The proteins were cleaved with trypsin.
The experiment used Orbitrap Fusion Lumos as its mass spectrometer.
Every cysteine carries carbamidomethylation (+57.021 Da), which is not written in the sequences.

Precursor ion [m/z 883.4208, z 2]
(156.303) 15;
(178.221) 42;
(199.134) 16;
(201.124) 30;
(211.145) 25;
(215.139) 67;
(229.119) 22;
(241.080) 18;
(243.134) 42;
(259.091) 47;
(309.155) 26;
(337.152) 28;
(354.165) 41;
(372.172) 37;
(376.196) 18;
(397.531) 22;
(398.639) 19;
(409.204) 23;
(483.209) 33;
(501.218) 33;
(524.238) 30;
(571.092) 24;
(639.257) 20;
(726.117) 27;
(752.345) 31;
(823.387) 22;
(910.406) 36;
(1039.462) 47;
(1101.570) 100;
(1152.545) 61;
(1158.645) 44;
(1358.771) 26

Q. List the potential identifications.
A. ELEELLESALDDFDK
Estimated confidence: very strong
Not ruled out: none found

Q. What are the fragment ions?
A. 409.204 is y3, 524.238 is y4, 639.257 is y5, 752.345 is y6, 823.387 is y7, 910.406 is y8, 1039.462 is y9, 1152.545 is y10, 243.134 is b2, 372.172 is b3, 501.218 is b4, 354.165 is b3-H2O, 483.209 is b4-H2O, 215.139 is a2, 201.124 is LD-CO internal, 229.119 is LD internal, 241.080 is EE-H2O internal, 259.091 is EE internal